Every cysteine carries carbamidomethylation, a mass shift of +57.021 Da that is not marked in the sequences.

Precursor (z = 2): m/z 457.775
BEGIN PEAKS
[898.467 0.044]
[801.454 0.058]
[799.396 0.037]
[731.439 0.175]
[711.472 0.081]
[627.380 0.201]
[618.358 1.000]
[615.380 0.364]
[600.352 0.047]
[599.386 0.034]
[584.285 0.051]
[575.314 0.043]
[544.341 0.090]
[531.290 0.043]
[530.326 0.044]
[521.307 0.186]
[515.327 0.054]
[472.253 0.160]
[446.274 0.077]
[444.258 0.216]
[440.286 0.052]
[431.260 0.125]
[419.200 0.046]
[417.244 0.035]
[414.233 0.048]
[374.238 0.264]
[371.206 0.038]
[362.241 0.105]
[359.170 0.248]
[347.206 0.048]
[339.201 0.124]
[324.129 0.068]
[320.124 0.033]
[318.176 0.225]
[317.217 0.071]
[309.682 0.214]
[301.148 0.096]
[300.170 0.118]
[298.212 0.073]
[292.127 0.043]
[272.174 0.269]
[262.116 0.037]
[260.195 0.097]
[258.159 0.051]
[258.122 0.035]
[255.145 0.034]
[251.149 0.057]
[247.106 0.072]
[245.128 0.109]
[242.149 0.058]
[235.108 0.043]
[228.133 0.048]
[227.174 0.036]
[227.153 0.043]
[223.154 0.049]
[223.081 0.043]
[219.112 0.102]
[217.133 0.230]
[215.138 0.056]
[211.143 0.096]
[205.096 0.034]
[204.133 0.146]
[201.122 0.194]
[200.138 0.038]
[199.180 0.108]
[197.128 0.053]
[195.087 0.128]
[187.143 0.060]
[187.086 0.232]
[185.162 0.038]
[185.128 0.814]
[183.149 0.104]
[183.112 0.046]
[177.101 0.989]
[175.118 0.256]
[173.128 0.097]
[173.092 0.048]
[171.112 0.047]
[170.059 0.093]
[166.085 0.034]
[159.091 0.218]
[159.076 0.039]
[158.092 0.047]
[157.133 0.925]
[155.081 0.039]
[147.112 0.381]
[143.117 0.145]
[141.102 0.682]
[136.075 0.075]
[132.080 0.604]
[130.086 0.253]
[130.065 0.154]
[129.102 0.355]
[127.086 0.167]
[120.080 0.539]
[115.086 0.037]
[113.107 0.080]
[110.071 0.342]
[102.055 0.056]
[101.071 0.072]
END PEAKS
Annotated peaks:
ion	m/z
y_1	147.11
y_2	204.13
y_3	318.18
y_4	431.26
y_5	544.34
y_6	615.38
y_7	801.45
b_2	300.17
b_3	371.21
y_1-H2O	129.10
y_1-NH3	130.09
y_3-NH3	301.15
y_4-NH3	414.23
a_2	272.17
immonium W	159.09
Candidates, best first:
1. LWALLNGK (prob. 99%)
Chemical formula: C44H71N11O10; Share of listed intensity explained: 18%; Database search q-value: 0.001

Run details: Digest: trypsin. Instrument = Q Exactive HF; fragmentation = HCD.